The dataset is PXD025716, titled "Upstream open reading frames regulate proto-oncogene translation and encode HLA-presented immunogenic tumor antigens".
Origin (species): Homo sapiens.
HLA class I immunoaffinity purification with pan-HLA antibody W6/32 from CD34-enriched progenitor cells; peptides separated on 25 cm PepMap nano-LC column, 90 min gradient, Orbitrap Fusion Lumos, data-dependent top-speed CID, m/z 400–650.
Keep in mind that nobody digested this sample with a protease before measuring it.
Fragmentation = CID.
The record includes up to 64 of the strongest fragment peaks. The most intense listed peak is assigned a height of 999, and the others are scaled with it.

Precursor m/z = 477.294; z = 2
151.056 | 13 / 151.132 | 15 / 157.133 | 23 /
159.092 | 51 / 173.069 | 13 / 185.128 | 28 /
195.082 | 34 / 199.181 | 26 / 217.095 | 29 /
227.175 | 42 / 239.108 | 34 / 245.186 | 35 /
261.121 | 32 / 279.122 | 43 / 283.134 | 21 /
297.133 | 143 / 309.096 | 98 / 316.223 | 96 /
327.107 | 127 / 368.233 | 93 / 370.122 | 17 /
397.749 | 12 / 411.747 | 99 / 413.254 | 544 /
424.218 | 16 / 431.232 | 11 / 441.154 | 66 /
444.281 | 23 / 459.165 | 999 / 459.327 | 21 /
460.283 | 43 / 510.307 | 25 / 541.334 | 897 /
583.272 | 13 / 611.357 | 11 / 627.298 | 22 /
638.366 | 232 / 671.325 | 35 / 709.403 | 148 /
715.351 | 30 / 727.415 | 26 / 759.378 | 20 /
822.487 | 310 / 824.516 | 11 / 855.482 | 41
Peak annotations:
* 245.186 = y2
* 316.223 = y3
* 444.281 = y5
* 541.334 = y6
* 727.415 = y7
* 227.175 = b2
* 413.254 = b3
* 510.307 = b4
* 638.366 = b6
* 709.403 = b7
* 822.487 = b8
* 199.181 = a2
* 157.133 = internal AL-CO
* 185.128 = internal AL
* 159.092 = immonium W
Assignment: LLWPGAALL
Confidence in the match: confident, 99%
Chemical formula: C48H76N10O10 | Calculated monoisotopic mass: 952.5746 Da | Share of listed intensity explained: 54% | Bonds covered: 6 of 8